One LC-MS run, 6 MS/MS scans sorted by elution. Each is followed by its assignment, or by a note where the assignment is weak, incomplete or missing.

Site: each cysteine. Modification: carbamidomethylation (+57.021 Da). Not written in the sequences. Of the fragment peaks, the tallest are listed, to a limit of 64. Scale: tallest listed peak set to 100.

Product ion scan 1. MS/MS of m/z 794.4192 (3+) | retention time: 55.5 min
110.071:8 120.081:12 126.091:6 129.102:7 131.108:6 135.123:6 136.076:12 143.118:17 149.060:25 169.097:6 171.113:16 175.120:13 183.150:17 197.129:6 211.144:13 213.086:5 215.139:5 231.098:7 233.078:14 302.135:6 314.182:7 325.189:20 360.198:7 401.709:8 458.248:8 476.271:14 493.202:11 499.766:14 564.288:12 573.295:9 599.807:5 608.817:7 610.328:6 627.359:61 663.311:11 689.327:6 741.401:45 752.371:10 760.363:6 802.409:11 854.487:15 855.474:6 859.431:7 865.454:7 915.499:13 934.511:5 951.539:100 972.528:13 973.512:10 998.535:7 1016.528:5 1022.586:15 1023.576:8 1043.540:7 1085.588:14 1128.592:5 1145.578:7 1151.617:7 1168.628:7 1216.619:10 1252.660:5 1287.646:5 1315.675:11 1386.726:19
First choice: VAPEEHPVLLTEAPLNPK(mal)ANR, 0.99
Peak labels:
* 110.071 = immonium H
* 143.118 = a2
* 171.113 = b2
* 175.120 = y1
* 360.198 = y3
* 663.311 = b6
* 760.363 = b7
* 859.431 = b8
* 972.528 = b9
* 1085.588 = b10
* 1168.628 = b11-H2O
* 1315.675 = b12
* 1386.726 = b13

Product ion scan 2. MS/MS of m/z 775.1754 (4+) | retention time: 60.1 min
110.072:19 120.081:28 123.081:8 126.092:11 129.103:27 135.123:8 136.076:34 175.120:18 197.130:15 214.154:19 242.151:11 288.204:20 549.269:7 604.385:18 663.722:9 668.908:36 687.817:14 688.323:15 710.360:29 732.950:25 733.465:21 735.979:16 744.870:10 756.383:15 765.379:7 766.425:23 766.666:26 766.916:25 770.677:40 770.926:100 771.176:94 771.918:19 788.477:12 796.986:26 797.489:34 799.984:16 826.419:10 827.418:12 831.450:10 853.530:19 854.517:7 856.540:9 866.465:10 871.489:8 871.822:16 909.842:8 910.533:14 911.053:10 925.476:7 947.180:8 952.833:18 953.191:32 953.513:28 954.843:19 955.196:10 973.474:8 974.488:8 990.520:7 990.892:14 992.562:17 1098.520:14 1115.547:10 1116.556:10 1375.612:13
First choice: QLEDGRTLSDYNIQKESTLHLVLRLR, 0.90
Peak labels:
* 110.072 = immonium H
* 136.076 = immonium Y
* 175.120 = y1
* 214.154 = a2
* 242.151 = b2
* 288.204 = y2
* 549.269 = b10-H2O 2+
* 604.385 = y10 2+
* 668.908 = y11 2+
* 687.817 = b12-H2O 2+
* 688.323 = b12-NH3 2+
* 732.950 = y12 2+
* 770.677 = precursor-H2O 4+
* 770.926 = precursor-NH3 4+
* 771.176 = precursor-NH3 4+ 13C
* 788.477 = y13-NH3 2+
* 796.986 = y13 2+
* 797.489 = y13 2+ 13C
* 853.530 = y14 2+
* 871.489 = y22 3+
* 871.822 = y22 3+ 13C
* 909.842 = y23 3+
* 910.533 = y15 2+
* 952.833 = y24 3+
* 1098.520 = b10-NH3
* 1115.547 = b10
* 1116.556 = b10 13C
* 1375.612 = b12-NH3

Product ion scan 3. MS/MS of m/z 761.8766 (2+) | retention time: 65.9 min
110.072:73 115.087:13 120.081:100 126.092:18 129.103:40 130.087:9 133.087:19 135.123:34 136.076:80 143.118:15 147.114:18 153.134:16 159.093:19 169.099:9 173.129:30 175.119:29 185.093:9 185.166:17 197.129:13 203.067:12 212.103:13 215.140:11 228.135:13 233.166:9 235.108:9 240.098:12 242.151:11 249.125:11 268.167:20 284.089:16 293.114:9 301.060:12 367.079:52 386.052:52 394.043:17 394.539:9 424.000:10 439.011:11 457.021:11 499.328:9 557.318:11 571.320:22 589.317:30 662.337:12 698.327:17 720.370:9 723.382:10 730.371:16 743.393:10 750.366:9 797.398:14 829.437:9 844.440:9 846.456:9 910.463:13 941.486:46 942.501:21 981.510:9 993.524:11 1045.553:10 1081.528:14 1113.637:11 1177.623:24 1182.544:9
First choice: DSVPK(mal)LVADFM(ox)AK, 0.45
Peak labels:
* 120.081 = immonium F
* 129.103 = y1-H2O
* 130.087 = y1-NH3
* 147.114 = y1
* 203.067 = b2
* 698.327 = y6
* 797.398 = y7
* 910.463 = y8

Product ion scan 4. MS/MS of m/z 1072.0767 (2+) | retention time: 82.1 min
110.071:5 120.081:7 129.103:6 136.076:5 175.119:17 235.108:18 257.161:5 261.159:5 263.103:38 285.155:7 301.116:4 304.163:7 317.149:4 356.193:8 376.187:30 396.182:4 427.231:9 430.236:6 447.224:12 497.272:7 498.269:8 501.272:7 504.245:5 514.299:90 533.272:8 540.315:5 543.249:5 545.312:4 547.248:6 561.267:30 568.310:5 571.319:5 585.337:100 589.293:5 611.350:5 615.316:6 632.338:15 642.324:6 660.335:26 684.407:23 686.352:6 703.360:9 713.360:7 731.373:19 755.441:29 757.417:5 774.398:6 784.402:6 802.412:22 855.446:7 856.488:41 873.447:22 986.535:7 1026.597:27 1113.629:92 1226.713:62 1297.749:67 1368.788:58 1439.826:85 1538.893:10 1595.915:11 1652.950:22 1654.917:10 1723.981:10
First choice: DFLAGGVAAAISK(mal)TAVAPIER, 0.99
Peak labels:
* 120.081 = immonium F
* 175.119 = y1
* 235.108 = a2
* 261.159 = internal FL
* 263.103 = b2
* 285.155 = internal AGGV
* 304.163 = y2
* 376.187 = b3
* 447.224 = b4
* 497.272 = y4-NH3
* 504.245 = b5
* 514.299 = y4
* 533.272 = a6
* 561.267 = b6
* 568.310 = y5-NH3
* 585.337 = y5
* 632.338 = a7
* 642.324 = b7-H2O
* 660.335 = b7
* 684.407 = y6
* 713.360 = b8-H2O
* 731.373 = b8
* 755.441 = y7
* 784.402 = b9-H2O
* 802.412 = b9
* 856.488 = y8
* 873.447 = b10
* 986.535 = b11

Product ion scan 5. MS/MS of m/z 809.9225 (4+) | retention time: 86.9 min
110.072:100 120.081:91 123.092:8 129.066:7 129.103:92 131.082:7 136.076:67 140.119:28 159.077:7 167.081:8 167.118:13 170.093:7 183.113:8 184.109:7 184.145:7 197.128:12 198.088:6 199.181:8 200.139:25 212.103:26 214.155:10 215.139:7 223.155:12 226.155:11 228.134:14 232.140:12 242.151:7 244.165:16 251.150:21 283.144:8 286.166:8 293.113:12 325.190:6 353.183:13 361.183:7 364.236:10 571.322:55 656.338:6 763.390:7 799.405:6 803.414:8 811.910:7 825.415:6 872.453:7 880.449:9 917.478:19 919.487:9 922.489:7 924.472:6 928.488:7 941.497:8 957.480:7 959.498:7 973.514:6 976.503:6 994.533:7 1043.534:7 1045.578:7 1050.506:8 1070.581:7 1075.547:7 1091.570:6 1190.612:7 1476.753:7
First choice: QLQLDYVDLYLIHFPMAMKPGENYLPK, 0.90
Peak labels:
* 110.072 = immonium H
* 120.081 = immonium F
* 129.103 = y1-H2O
* 136.076 = immonium Y
* 214.155 = a2
* 226.155 = y2-H2O
* 242.151 = b2
* 244.165 = y2
* 353.183 = b3-NH3
* 364.236 = internal LIH
* 763.390 = y6
* 799.405 = b13-NH3 2+
* 811.910 = y14 2+
* 825.415 = b21 3+
* 872.453 = b14-H2O 2+
* 880.449 = y15 2+
* 917.478 = y8
* 957.480 = b8-H2O
* 1045.578 = y9

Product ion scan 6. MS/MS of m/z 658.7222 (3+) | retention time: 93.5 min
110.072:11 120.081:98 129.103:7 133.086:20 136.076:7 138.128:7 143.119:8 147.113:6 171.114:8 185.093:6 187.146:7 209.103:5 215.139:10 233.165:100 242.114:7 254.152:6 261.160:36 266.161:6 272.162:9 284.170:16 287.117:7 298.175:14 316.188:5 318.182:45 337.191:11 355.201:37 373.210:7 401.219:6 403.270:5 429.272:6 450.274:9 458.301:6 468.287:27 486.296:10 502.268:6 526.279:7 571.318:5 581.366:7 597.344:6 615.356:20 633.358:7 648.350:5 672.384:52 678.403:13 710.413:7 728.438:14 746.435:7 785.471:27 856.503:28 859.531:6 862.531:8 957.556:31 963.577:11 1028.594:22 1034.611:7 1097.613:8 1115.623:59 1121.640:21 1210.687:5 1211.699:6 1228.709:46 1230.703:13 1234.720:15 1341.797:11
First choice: LFGLTTILSATALGFLAHK, 0.99
Peak labels:
* 110.072 = immonium H
* 120.081 = immonium F
* 129.103 = y1-H2O
* 143.119 = internal GL-CO
* 147.113 = y1
* 171.114 = internal GL
* 187.146 = internal LT-CO
* 209.103 = internal AH
* 215.139 = internal LT
* 233.165 = a2
* 254.152 = internal GLT-H2O
* 261.160 = b2
* 266.161 = y2-H2O
* 272.162 = internal GLT
* 284.170 = y2
* 298.175 = internal LTT-H2O
* 316.188 = internal LTT
* 318.182 = b3
* 373.210 = internal GLTT
* 429.272 = internal LTTI
* 468.287 = y4
* 615.356 = y5
* 633.358 = b6
* 672.384 = y6
* 728.438 = b7-H2O
* 746.435 = b7
* 785.471 = y7
* 856.503 = y8
* 859.531 = b8
* 957.556 = y9
* 1028.594 = y10
* 1097.613 = y11-H2O
* 1115.623 = y11
* 1210.687 = y12-H2O
* 1211.699 = y12-NH3
* 1228.709 = y12
* 1341.797 = y13

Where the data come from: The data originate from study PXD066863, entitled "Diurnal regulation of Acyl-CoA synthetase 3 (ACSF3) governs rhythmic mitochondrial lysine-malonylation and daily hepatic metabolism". The origin of the sample is Mus musculus. Sample conditions: material: liver; genotype: Acsf3 knockdown (sh-Acsf3); time: 21 hour; extract: anti-malonyl-lysine antibody enrichment; spike-in: heavy SILAC liver reference mix. Digested with trypsin. The peptide ions were fragmented by HCD; the mass spectrometer was Orbitrap Exploris 480.